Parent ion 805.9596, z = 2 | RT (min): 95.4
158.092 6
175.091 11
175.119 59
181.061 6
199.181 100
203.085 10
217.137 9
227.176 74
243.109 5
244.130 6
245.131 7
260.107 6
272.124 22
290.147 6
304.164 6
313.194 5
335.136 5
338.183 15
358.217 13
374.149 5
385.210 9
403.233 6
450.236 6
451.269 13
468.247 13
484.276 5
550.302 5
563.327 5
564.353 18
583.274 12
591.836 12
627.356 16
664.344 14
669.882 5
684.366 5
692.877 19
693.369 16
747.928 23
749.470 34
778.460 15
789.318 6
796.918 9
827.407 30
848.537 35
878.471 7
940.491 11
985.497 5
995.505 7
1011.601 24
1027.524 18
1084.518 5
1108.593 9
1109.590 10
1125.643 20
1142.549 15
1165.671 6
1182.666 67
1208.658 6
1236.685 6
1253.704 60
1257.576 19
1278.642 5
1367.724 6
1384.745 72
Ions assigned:
mz,ion
158.09,y1-NH3
175.09,internal MA-CO
175.12,y1
199.18,a2
203.09,internal MA
217.14,internal IM-CO
227.18,b2
243.11,internal AGN
245.13,internal IM
260.11,internal MAG
335.14,internal GNY
338.18,y2
358.22,b3
374.15,internal MAGN
451.27,y3
563.33,y8 2+
564.35,y4
591.84,y9 2+
627.36,y10 2+
684.37,y11-NH3 2+
692.88,y11 2+
749.47,y5
848.54,y6
1011.60,y7
1125.64,y8
1182.67,y9
1236.69,y10-NH3
1253.70,y10
1367.72,y11-NH3
1384.75,y11
Proposed sequence: LIMAGNYVK[Carbamidomethyl]IIYR
Probability: 45%
Competing matches: LIMAGNYVK[Carbamidomethyl]LIYR (45%)
Observed mass: 1609.905 Da

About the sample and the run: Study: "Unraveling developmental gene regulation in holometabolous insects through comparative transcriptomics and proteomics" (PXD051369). Taxonomy: Bombyx mori. Experimental condition: material: whole animal; time: egg, freshly laid (white); stage: egg. The peptides result from digestion with trypsin. Data were collected with HCD fragmentation on Orbitrap Exploris 480.